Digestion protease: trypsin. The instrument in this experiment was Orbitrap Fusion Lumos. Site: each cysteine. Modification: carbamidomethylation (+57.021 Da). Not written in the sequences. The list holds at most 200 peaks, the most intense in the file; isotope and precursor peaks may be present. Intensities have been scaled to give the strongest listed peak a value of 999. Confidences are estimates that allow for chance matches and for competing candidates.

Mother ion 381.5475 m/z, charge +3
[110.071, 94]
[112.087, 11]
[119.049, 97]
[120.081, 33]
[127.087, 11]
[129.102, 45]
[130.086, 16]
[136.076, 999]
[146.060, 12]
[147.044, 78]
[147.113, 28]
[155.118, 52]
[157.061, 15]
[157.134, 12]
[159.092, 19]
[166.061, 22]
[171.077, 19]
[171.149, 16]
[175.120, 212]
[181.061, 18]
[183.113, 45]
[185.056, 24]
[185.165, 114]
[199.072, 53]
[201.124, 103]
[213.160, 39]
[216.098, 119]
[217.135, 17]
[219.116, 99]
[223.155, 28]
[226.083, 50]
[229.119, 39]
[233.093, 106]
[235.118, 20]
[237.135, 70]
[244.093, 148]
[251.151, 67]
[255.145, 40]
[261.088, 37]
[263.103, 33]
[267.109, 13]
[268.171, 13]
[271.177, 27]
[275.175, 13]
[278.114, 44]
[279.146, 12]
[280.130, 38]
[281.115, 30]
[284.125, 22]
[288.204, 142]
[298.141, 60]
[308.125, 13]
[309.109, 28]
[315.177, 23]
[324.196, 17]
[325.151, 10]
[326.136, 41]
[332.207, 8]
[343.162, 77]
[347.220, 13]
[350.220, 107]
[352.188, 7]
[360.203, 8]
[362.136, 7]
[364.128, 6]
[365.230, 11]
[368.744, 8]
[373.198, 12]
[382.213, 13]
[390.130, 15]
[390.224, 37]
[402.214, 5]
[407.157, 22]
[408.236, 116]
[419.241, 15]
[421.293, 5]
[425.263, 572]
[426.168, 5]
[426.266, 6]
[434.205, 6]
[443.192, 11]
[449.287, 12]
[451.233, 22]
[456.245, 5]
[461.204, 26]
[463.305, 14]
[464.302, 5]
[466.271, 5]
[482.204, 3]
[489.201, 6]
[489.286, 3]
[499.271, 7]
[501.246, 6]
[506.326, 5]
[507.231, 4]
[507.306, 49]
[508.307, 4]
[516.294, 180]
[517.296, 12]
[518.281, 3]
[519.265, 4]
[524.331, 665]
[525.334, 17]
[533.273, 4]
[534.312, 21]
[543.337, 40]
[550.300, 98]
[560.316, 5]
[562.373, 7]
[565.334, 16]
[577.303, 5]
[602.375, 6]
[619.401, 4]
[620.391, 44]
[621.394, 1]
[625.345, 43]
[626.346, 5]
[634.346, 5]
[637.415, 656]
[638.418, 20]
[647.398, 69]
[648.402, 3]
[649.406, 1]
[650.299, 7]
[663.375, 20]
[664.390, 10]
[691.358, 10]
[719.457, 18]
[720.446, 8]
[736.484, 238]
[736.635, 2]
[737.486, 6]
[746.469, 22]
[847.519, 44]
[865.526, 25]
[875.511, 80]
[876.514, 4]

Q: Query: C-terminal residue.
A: Arginine, i.e. R.

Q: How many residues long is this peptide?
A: Length: 9 residues.

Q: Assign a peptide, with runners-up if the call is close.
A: YNEVIVHLR
Match probability: 0.99

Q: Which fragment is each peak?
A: 110.071 imm. H, 112.087 imm. R-17, 136.076 imm. Y, 175.120 y1, 185.165 internal VI-28, 201.124 internal EV-28, 213.160 internal VI, 216.098 internal NE-28, 223.155 internal HL-28, 226.083 internal NE-18, 229.119 internal EV, 237.135 internal VH, 244.093 internal NE, 251.151 internal HL, 261.088 b2-17, 271.177 y2-17, 278.114 b2, 288.204 y2, 325.151 internal NEV-18, 343.162 internal NEV, 350.220 internal IVH, 368.744 y6^2, 390.130 b3-17, 407.157 b3, 408.236 y3-17, 425.263 y3, 426.266 y3 13C, 449.287 internal VIVH, 456.245 internal NEVI, 463.305 internal IVHL, 489.201 b4-17, 507.306 y4-17, 508.307 y4-17 13C, 524.331 y4, 525.334 y4 13C, 620.391 y5-17, 621.394 y5-17 13C, 637.415 y5, 638.418 y5 13C, 719.457 y6-17, 736.484 y6, 737.486 y6 13C, 847.519 y7-18, 865.526 y7

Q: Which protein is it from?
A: aralkylamine N-acetyltransferase (g.12878, A0A1B6FHD1, Cuerna arida), residues 85 to 93.

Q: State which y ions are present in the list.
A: y1, y2, y3, y4, y5, y6 and y7.

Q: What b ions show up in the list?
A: b2 and b3.